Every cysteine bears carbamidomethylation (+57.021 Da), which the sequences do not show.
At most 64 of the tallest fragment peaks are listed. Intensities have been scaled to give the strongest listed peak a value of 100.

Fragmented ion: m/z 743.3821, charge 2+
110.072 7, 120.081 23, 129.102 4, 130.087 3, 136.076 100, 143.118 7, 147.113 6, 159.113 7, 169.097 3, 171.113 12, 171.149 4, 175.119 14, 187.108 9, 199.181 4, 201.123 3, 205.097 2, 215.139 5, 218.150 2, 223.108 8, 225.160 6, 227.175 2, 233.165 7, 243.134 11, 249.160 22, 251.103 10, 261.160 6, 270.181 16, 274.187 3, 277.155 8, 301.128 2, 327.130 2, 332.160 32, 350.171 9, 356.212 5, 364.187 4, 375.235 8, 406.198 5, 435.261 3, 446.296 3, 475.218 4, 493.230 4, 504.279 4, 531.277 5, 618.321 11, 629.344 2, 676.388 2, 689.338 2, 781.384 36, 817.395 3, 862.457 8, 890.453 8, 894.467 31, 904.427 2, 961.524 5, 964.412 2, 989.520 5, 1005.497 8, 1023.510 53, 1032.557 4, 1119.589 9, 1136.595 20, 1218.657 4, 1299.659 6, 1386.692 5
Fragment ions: 175.119 -> y1 | 274.187 -> y2 | 375.235 -> y3 | 504.279 -> y4 | 618.321 -> y5 | 781.384 -> y6 | 894.467 -> y7 | 1023.510 -> y8 | 1136.595 -> y9 | 1299.659 -> y10 | 1386.692 -> y11 | 187.108 -> b2 | 350.171 -> b3 | 1005.497 -> y8-H2O | 169.097 -> b2-H2O | 332.160 -> b3-H2O | 159.113 -> a2 | 201.123 -> int TV | 215.139 -> int IE-CO | 223.108 -> int SY-CO | 243.134 -> int IE | 249.160 -> int YI-CO | 251.103 -> int SY | 277.155 -> int YI | 364.187 -> int SYI | 406.198 -> int YIE | 493.230 -> int SYIE | 136.076 -> imm(Y)
Proposed sequence: VSYIEIYNETVR (prob. 99%)
Modified residues: none
Chemical formula: C67H104N16O22
Mass error: -1.0 ppm
Intensity explained: 69%
Protein's organism: Spodoptera frugiperda
Neutral mass: 1484.750 Da
Residues the ladder does not order: none

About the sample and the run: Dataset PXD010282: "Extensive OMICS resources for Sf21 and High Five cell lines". The study covers Spodoptera frugiperda and Trichoplusia ni. The sample: strain: Sf21; material: cells; extract: tryptic peptides, high pH reversed-phase prefractionated; method: MaxQuant Andromeda peak list, HCD FTMS. The proteins had been digested by trypsin. Fragments with a clear isotope pattern were recalculated as singly charged ions.